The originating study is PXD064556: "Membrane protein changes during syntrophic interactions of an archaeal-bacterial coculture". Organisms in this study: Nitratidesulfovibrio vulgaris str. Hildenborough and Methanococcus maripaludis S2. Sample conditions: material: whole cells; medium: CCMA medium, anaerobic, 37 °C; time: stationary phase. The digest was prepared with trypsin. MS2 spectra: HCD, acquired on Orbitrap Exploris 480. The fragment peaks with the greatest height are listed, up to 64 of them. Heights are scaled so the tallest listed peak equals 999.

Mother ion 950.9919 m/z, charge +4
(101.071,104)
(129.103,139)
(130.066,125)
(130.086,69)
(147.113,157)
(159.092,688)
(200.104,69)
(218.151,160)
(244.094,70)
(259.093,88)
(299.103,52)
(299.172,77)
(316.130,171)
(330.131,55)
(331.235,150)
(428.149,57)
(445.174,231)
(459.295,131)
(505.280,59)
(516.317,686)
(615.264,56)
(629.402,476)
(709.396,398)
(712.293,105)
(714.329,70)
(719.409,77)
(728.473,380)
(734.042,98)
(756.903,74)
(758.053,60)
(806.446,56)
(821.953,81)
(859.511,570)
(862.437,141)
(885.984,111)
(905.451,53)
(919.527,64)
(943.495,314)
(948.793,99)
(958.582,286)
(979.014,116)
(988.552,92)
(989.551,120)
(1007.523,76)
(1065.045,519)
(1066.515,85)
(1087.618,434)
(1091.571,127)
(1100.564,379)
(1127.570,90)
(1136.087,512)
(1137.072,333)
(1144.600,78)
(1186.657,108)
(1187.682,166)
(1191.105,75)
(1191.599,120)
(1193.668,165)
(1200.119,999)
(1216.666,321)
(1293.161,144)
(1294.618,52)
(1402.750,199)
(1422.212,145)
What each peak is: 147.113: y(1) +K; 218.151: y(2) +A; 331.235: y(3) +L; 459.295: y(4) +Q; 516.317: y(5) +G; 629.402: y(6) +L; 728.473: y(7) +V; 859.511: y(8) +M; 958.582: y(9) +V; 1087.618: y(10) +E; 1216.666: y(11) +E; 1402.750: y(12) +W; 505.280: b(4); 719.409: b(6) +TL; 806.446: b(7) +S; 919.527: b(8) +L; 1091.571: b(10) +GD; 709.396: b(13) 2+ +GLR; 821.953: b(16) 2+ +PGA; 885.984: b(18) 2+ +GA; 943.495: b(19) 2+ +D; 979.014: b(20) 2+ +A; 1007.523: b(21) 2+ +G; 1065.045: b(22) 2+ +D; 1100.564: b(23) 2+ +A; 734.042: b(23) 3+; 1136.087: b(24) 2+ +A; 1200.119: b(25) 2+ +Q; 1293.161: b(26) 2+ +W; 862.437: b(26) 3+; 905.451: b(27) 3+ +E; 129.103: y(1)-H2O; 130.086: y(1)-NH3; 756.903: y(13)-H2O 2+; 1127.570: b(24)-NH3 2+; 1191.105: b(25)-H2O 2+; 1191.599: b(25)-NH3 2+; 200.104: internal-AQ; 244.094: internal-GAD; 259.093: internal-EE; 299.172: internal-LGQ; 316.130: internal-WE; 445.174: internal-WEE; 101.071: Imm-Q; 159.092: Imm-W
Interpretation: KYNVTLSLGDGLRPGAGADAGDAAQWEEVMVLGQLAK (99%)
Modified residues: none
Elemental formula: C166H266N46O54S
Theoretical neutral mass: 3799.9203 Da
Precursor error: +4.8 ppm
Explained intensity: 84%
Bonds covered: 26 of 36
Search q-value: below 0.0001
From protein: Phosphomethylpyrimidine synthase (thiC, Q72C73)
Position in protein: 219-255
Observed mass: 3799.938 Da
Residues whose order the peaks leave open: K1-V4, T5-L6, G9-D10, G11-R13, P14-A16, G17-A18